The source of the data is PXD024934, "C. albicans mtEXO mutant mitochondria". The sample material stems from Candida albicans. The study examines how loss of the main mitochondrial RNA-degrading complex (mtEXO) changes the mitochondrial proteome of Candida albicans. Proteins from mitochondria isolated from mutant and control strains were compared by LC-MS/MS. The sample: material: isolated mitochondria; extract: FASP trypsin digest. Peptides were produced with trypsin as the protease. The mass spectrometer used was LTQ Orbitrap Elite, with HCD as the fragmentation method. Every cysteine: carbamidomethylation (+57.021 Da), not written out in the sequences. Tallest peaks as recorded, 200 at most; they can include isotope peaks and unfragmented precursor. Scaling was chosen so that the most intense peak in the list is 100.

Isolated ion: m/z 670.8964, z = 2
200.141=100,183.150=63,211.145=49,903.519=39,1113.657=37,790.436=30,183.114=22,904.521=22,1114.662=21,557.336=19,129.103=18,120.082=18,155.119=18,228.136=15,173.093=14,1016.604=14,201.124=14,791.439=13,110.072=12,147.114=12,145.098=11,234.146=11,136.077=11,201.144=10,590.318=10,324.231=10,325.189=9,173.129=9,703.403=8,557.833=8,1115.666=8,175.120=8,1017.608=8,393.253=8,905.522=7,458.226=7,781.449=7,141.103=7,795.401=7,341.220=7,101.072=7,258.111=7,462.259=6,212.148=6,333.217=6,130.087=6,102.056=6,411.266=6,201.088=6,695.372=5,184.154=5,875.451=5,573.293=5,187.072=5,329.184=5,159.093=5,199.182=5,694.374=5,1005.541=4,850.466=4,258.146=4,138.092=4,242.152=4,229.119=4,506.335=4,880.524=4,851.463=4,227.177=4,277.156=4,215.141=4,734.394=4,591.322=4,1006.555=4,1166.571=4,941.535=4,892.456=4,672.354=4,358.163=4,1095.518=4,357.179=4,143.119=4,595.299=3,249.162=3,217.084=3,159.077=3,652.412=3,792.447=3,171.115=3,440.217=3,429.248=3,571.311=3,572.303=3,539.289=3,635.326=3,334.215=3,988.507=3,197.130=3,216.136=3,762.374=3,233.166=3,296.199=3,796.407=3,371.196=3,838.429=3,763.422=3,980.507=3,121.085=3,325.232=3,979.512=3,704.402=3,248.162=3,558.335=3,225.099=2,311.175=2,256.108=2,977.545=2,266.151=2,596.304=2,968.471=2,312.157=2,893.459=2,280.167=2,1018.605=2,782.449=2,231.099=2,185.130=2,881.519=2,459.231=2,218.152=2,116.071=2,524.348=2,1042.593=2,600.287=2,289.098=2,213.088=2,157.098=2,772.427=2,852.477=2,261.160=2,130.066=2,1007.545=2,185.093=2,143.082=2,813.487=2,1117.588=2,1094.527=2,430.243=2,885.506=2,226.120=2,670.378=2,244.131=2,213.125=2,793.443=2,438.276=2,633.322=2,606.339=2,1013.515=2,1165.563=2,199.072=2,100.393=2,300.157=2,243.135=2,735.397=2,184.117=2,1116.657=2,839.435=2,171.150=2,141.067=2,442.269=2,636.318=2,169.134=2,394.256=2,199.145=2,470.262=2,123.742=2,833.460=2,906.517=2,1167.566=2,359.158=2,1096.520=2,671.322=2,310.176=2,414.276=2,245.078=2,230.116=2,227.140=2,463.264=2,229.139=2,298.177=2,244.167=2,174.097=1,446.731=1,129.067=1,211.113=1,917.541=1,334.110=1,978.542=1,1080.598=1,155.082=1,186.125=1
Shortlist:
  NLPLLSIQEVSK	0.99
Modified residues: none; Formula: C60H105N15O19; Precursor error: +5.3 ppm; Share of listed intensity explained: 46%; Bond coverage: 10 of 11; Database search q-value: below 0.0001; Protein's organism: Candida albicans; Observed mass: 1339.778 Da
Ion assignments: 200.141 (a2); 903.519 (y8); 1113.657 (y10); 790.436 (y7); 904.521 (y8 13C); 1114.662 (y10 13C); 557.336 (y10++); 129.103 (y1-H2O); 228.136 (b2); 1016.604 (y9); 791.439 (y7 13C); 147.114 (y1); 234.146 (y2); 201.144 (a2 13C); 590.318 (y5); 324.231 (int LPL); 325.189 (b3); 703.403 (y6); 557.833 (y10++ 13C); 1115.666 (y10 13C2); 1017.608 (y9 13C); 905.522 (y8 13C2); 458.226 (int SIQE); 101.072 (Q immonium); 462.259 (y4); 333.217 (y3); 130.087 (y1-NH3); 102.056 (E immonium); 411.266 (int PLLS); 573.293 (y5-NH3); 329.184 (int SIQ); 591.322 (y5 13C); 357.179 (int QEV); 792.447 (y7 13C2); 572.303 (y5-H2O); 216.136 (y2-H2O); 371.196 (int IQE); 325.232 (int LPL 13C); 704.402 (y6 13C); 558.335 (y10++ 13C2); 311.175 (int SIQ-H2O); 1018.605 (y9 13C2); 459.231 (int SIQE 13C); 524.348 (int PLLSI); 772.427 (y7-H2O); 885.506 (y8-H2O); 438.276 (b4); 442.269 (int LSIQ); 470.262 (int IQEV); 906.517 (y8 13C3); 463.264 (y4 13C); 229.139 (b2 13C)
Probably co-isolated: TAADEGVVSFWR [z=2] - 173.093 (b2); 175.120 (y1); 244.131 (b3); 359.158 (b4); 595.299 (y4); 694.374 (y5); 793.443 (y6); 850.466 (y7); 979.512 (y8); 1094.527 (y9); 1165.563 (y10)